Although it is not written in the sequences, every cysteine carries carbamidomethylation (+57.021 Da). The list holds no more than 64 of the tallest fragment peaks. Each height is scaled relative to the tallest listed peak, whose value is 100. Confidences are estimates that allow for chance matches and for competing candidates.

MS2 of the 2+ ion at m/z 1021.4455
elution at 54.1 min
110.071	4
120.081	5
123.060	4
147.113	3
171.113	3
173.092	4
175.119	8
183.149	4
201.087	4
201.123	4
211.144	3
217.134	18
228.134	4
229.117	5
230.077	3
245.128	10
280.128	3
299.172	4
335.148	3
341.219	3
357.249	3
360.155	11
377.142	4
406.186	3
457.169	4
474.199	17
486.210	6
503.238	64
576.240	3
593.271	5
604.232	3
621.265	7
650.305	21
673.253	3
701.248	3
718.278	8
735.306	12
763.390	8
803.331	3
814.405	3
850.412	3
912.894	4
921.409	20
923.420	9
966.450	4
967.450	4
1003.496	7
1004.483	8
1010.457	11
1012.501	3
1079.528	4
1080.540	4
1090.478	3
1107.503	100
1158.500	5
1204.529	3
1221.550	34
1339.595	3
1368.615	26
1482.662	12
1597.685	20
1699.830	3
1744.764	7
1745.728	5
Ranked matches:
1. EAPFN(+0.98)NFNPSCLFPACR [high]
Formula: C90H128N24O27S2; Precursor error: -2.8 ppm; Cleavages seen: 15 of 16; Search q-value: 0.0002; Taxon: Bos taurus
Fragment matches:
* 120.081 = imm(F)
* 173.092 = a2+
* 175.119 = y1+
* 201.087 = b2+
* 217.134 = int(PF-CO)
* 230.077 = int(N(+0.98)N)
* 245.128 = int(PF)
* 280.128 = b3-H2O+
* 335.148 = y2+
* 360.155 = int(PFN(+0.98))
* 377.142 = int(FN(+0.98)N)
* 406.186 = y3+
* 474.199 = int(PFN(+0.98)N)
* 486.210 = y4-NH3+
* 503.238 = y4+
* 621.265 = int(PFN(+0.98)NF)
* 650.305 = y5+
* 735.306 = int(PFN(+0.98)NFN)
* 763.390 = y6+
* 803.331 = b7-H2O+
* 912.894 = y15-NH3++
* 921.409 = y15++
* 923.420 = y7+
* 1010.457 = y8+
* 1090.478 = y9-NH3+
* 1107.503 = y9+
* 1204.529 = y10-NH3+
* 1221.550 = y10+
* 1368.615 = y11+
* 1482.662 = y12+
* 1597.685 = y13+
* 1744.764 = y14+

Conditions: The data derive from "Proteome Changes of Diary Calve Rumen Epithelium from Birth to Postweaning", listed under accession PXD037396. Biological source: Bos taurus. Conditions of this sample: strain: Holstein; material: rumen epithelium. Proteolytic enzyme: trypsin. Peptides were fragmented with HCD and the spectra were recorded on Q Exactive HF.